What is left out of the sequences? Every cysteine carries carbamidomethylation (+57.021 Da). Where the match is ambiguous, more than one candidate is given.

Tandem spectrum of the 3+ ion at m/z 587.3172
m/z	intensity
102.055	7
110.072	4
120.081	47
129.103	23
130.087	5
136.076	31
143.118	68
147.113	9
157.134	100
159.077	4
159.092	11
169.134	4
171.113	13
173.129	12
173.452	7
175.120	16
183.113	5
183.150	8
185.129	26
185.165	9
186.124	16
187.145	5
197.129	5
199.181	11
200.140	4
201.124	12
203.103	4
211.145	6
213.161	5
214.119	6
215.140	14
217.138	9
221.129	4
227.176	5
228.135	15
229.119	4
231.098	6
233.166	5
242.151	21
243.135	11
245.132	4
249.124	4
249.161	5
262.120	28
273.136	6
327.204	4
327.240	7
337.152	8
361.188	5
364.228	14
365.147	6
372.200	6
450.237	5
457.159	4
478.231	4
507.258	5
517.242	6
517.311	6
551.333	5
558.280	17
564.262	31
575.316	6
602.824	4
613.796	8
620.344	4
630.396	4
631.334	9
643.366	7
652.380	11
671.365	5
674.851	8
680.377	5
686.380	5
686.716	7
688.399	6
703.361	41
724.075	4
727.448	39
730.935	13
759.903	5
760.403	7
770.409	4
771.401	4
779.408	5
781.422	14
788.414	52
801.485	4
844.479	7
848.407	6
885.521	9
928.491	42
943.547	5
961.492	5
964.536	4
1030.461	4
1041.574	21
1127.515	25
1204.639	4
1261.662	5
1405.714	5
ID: AIGIGSGYIFETTFKR
Estimated confidence: 99%
Also possible: -
Modifications: none | Molecular formula: C82H126N20O23 | Calculated mass: 1758.9305 Da | Bond coverage: 12 of 15 | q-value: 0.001 | Measured neutral mass: 1758.930 Da | Peptide ends: one end was not made by the enzyme | Order taken from the database: A1-I2, T13-K15
Peak identities: 157.134 a2; 143.118 int(IG-CO); 788.414 y14^2+; 120.081 imm. F; 928.491 y7; 703.361 y12^2+; 136.076 imm. Y; 185.129 b2; 1041.574 y8; 242.151 b3; 175.120 y1; 228.135 int(GIG); 781.422 y6; 171.113 int(IG); 652.380 y5; 631.334 y10^2+; 674.851 y11^2+; 760.403 y13^2+ iso1; 102.055 imm. E; 365.147 int(GSGY); 231.098 int(ET); 759.903 y13^2+; 1405.714 y12; 1261.662 y10; 779.408 y14-H2O^2+; 551.333 y4; 249.124 int(TF); 221.129 int(TF-CO); 602.824 y9^2+; 1204.639 y9; 203.103 int(TT)

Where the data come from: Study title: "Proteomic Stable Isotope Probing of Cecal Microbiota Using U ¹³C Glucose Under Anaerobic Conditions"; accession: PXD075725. Protease used: trypsin. Fragmentation was carried out by HCD, with Orbitrap Fusion Lumos as the instrument.